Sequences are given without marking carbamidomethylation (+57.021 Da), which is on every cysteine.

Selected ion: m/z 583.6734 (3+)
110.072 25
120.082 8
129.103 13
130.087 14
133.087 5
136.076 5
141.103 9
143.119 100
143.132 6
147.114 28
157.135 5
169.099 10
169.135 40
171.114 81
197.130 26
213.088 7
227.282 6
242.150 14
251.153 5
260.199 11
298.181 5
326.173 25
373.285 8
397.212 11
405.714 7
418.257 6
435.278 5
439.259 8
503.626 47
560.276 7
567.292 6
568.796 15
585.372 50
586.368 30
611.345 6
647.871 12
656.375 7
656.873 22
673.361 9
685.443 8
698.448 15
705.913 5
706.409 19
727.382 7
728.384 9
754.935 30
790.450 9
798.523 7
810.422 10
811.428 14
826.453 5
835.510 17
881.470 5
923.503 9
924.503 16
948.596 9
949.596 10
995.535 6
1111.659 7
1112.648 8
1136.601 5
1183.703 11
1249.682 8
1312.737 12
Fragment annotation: 110.072 (H immonium), 129.103 (y(1)-18), 130.087 (y(1)-17), 136.076 (Y immonium), 141.103 (int. AP-28), 143.119 (a(2)), 147.114 (y(1)), 169.099 (int. AP), 169.135 (int. PV-28), 171.114 (b(2)), 197.130 (int. PV), 213.088 (int. PD), 242.150 (b(3)), 251.153 (int. LH), 260.199 (y(2)), 326.173 (int. PVQ(+0.98)), 373.285 (y(3)), 397.212 (int. APVQ(+0.98)), 418.257 (y(7)(2+)), 439.259 (int. IPDI), 560.276 (int. PVQ(+0.98)AY), 585.372 (y(5)), 656.375 (y(11)(2+)), 673.361 (int. PVQ(+0.98)AYL), 698.448 (y(6)), 705.913 (y(12)(2+)), 835.510 (y(7)), 948.596 (y(8)), 949.596 (y(8) M+1), 1111.659 (y(9))
Best candidate: GLAPVQ(+0.98)AYLHIPDIIK
Match confidence: fairly high
Mods: deamidation on Q6; Molecular formula: C83H133N19O22; Calculated mass: 1747.9873 Da; Precursor error: +6.3 ppm; Source protein: Pyruvate carboxylase, mitochondrial (PC, P11498); Species: Homo sapiens

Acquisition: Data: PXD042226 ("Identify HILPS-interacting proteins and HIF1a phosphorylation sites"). This sample is of Homo sapiens origin. The sample: material: RNA pull-down eluate; treatment: bait: biotinylated sense HILPS RNA. Proteolytic enzyme: trypsin. The measurements used Q Exactive as the mass spectrometer and HCD for fragmentation.